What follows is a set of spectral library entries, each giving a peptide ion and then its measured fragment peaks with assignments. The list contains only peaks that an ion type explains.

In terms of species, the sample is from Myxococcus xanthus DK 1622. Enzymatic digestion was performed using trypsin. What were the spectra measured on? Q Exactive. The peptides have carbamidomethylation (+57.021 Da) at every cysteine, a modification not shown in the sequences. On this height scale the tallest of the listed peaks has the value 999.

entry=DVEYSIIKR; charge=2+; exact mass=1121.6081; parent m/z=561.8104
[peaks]
[84.045, 27] = immonium E-H2O
[84.082, 43] = immonium K-NH3
[86.097, 152] = immonium L/I
[88.040, 27] = a1
[102.055, 80] = immonium E
[136.076, 88] = immonium Y
[173.128, 35] = internal SI-CO
[175.119, 219] = y1
[187.108, 999] = a2
[201.124, 48] = internal SI
[215.103, 436] = b2
[229.118, 24] = internal VE
[303.213, 64] = y2
[316.150, 92] = a3
[344.145, 135] = b3
[390.243, 67] = y6++
[416.298, 98] = y3
[445.759, 159] = y7-H2O++
[454.764, 69] = y7++
[504.300, 26] = y8++
[529.381, 77] = y4
[616.414, 285] = y5
[779.477, 308] = y6
[890.512, 46] = y7-H2O
[908.519, 329] = y7
Estimated confidence: high, 99%

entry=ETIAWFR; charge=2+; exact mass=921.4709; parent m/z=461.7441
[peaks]
[74.061, 43] = immonium T
[84.045, 49] = immonium E-H2O
[86.097, 999] = immonium L/I
[102.055, 62] = a1
[120.081, 183] = immonium F
[158.093, 33] = y1-NH3
[159.092, 89] = immonium W
[175.119, 240] = y1
[203.103, 44] = a2
[213.087, 76] = b2-H2O
[305.162, 52] = y2-NH3
[322.187, 125] = y2
[326.171, 57] = b3-H2O
[508.267, 160] = y3
[579.304, 321] = y4
[692.389, 89] = y5
Estimated confidence: high, 99%